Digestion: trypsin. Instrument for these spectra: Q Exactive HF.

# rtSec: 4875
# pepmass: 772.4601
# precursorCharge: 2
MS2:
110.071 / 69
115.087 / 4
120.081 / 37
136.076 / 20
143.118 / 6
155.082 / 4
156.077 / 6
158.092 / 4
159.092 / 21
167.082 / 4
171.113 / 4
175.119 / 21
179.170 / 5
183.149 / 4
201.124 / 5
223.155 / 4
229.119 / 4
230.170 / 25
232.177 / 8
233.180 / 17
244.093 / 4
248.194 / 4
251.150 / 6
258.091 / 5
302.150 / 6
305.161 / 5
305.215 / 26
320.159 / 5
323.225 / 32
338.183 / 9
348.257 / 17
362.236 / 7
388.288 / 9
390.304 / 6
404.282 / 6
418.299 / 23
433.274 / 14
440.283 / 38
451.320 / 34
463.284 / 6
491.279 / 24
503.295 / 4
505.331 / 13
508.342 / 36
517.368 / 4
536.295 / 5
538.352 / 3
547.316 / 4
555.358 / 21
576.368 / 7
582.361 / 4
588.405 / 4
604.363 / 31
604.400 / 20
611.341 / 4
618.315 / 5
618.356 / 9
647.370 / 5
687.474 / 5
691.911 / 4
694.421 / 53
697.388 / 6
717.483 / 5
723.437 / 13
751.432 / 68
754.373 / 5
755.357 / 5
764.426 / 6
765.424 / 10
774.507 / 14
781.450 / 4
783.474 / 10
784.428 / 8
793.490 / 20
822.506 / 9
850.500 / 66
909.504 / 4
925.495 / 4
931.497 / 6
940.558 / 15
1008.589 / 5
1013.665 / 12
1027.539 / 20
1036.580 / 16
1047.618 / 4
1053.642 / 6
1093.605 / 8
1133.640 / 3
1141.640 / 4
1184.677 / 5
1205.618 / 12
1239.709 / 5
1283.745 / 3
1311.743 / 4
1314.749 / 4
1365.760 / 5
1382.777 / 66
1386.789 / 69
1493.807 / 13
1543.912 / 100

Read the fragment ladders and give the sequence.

The 2+ precursor at m/z 772.4601 corresponds to a neutral mass of 1542.906 Da.

Take water plus a proton (19.018) as the start and read the y series from the C-terminus:
y1 451.320: +432.302 = K(+304.21)
y2 508.342: +57.022 = G
y3 694.421: +186.079 = W
y4 793.490: +99.069 = V
y5 940.558: +147.068 = F
y6 1053.642: +113.084 = L/I
Difference between MH+ and the last y ion: 490.27 = a gap that may be W, or A + D, or E + G, after taking off the terminal +304.21 (this step gives no order)

Take a proton (1.007) as the start and read the b series from the N-terminus:
b1 362.236: +361.229 = G with the terminal +304.21
b2 491.279: +129.043 = E
b3 604.363: +113.084 = L/I
b4 751.432: +147.069 = F
b5 850.500: +99.068 = V
b6 1036.580: +186.080 = W
b7 1093.605: +57.025 = G
What remains between the final b ion and the whole peptide (MH+, less water)? 432.30 = K(+304.21)

This spectrum was matched to (tmtpro)-GELFVWGK(tmtpro), which has a computed mass of 1542.906 Da. The steps do not tell L from I, so the letters chosen there are not shown by the ladders.

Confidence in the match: 99%
Annotated peaks: 1543.912 [p], 751.432 [b4], 850.500 [b5], 694.421 [y3], 120.081 [imm F], 508.342 [y2], 451.320 [y1], 604.363 [b3], 305.215 [intact tag], 491.279 [b2], 159.092 [imm W], 793.490 [y4], 1036.580 [b6], 940.558 [y5], 723.437 [a4], 822.506 [a5], 1093.605 [b7], 362.236 [b1], 576.368 [a3], 463.284 [a2], 1053.642 [y6], 1008.589 [a6]